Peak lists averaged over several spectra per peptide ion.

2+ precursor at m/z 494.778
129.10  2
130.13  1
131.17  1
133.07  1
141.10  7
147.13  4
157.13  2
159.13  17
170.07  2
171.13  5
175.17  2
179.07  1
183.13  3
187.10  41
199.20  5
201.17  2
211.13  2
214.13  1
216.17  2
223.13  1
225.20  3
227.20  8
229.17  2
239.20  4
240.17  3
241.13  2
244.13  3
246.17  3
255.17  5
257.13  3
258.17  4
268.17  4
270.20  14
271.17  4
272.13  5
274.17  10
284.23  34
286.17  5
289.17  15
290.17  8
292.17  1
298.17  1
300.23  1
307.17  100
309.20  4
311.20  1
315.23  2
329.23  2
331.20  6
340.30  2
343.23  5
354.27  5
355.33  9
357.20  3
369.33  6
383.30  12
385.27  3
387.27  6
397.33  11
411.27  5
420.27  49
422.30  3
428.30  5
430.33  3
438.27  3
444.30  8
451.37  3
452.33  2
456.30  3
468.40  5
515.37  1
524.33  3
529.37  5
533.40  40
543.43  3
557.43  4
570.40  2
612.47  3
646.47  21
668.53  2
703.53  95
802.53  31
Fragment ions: y_1 = 147.13, y_2 = 307.17, y_3 = 420.27, y_4 = 533.40, y_5 = 646.47, y_6 = 703.53, y_7 = 802.53, b_2 = 187.10, b_3 = 286.17, b_4 = 343.23, b_5 = 456.30, y_2-H2O = 289.17, b_3-H2O = 268.17, b_5-H2O = 438.27, a_2 = 159.13, a_3 = 258.17, a_5 = 428.30
Candidates:
- GEVGLLIC[Carbamidomethyl]K 0.99
Modifications: carbamidomethylation on C8
Elemental formula: C43H77N11O13S
Bond coverage: 7 of 8
Source protein: Long-chain fatty acid transport protein 2 (Slc27a2, P97524)
Location: 420-428
Order not shown by the fragments: G1-E2

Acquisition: The sample under study is from Rattus norvegicus. How were the ions fragmented? By CID. Low-resolution MS/MS; allow 0.5 m/z on fragment masses.